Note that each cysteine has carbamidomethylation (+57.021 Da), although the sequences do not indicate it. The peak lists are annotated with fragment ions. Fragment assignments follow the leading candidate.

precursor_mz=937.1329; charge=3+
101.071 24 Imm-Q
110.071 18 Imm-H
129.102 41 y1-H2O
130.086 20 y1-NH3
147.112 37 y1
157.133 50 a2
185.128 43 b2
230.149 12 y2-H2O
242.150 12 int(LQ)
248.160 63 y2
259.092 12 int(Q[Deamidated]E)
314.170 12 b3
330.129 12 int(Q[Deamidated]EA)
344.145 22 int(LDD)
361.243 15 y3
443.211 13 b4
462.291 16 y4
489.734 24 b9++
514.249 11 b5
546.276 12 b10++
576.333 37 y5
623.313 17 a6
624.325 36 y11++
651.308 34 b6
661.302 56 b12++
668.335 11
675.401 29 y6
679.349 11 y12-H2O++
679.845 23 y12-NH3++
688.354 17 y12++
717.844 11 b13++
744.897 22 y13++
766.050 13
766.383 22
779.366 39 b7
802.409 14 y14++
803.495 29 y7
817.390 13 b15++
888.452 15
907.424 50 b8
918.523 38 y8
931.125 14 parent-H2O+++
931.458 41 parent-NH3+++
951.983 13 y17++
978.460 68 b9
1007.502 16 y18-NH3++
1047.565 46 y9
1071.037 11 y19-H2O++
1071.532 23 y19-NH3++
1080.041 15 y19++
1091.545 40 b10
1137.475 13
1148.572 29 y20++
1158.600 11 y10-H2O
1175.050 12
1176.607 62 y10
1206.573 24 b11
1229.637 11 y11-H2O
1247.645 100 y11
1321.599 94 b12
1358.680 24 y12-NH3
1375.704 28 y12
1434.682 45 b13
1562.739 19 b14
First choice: ALQ[Deamidated]EAHQQALDDLQAEEDKVNTLTK
Probability correct: 0.99
Formula: C118H193N33O46; Precursor mass error: -0.3 ppm; Matched intensity: 95%; Cleavages seen: 23 of 24; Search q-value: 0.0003; Source protein: Myosin-7 (MYH7, P12883); Taxon: Homo sapiens; Measured neutral mass: 2808.377 Da; Order not shown by the fragments: A1-L2

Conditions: The origin of the sample is Homo sapiens. Experimental condition: material: right atrium biopsy; clinical group: mitral valve regurgitation; fraction: 12. Protease for the digest: trypsin. Data were collected with HCD fragmentation on Q Exactive.